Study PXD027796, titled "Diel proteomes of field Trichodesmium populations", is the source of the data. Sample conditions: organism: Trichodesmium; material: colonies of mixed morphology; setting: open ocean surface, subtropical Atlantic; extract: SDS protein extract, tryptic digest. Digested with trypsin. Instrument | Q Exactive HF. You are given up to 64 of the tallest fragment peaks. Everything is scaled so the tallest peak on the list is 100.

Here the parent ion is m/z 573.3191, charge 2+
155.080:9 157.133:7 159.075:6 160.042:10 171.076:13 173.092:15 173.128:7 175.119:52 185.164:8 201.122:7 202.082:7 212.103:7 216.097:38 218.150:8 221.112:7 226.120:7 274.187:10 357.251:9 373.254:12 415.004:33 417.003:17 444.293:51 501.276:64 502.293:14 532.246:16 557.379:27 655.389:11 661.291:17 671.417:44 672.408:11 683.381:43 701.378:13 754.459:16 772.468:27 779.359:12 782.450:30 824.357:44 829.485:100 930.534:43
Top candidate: SGATGTNLAVVR - 99%
Calculated mass: 1144.6200 Da
Precursor error: +3.1 ppm
Explained intensity: 52%
Backbone bonds with an ion: 9 of 11
Peptide ends: one end was not made by the enzyme
Fragment annotation:
155.080 9 AT-H2O internal
157.133 7 unassigned
159.075 6 TG internal
160.042 10 unassigned
171.076 13 unassigned
173.092 15 AT internal
173.128 7 unassigned
175.119 52 y1
185.164 8 unassigned
201.122 7 unassigned
202.082 7 unassigned
212.103 7 unassigned
216.097 38 b3
218.150 8 unassigned
221.112 7 unassigned
226.120 7 unassigned
274.187 10 y2
357.251 9 unassigned
373.254 12 y3
415.004 33 unassigned
417.003 17 unassigned
444.293 51 y4
501.276 64 unassigned
502.293 14 unassigned
532.246 16 unassigned
557.379 27 y5
655.389 11 unassigned
661.291 17 unassigned
671.417 44 y6
672.408 11 unassigned
683.381 43 unassigned
701.378 13 unassigned
754.459 16 y7-H2O
772.468 27 y7
779.359 12 unassigned
782.450 30 unassigned
824.357 44 unassigned
829.485 100 y8
930.534 43 y9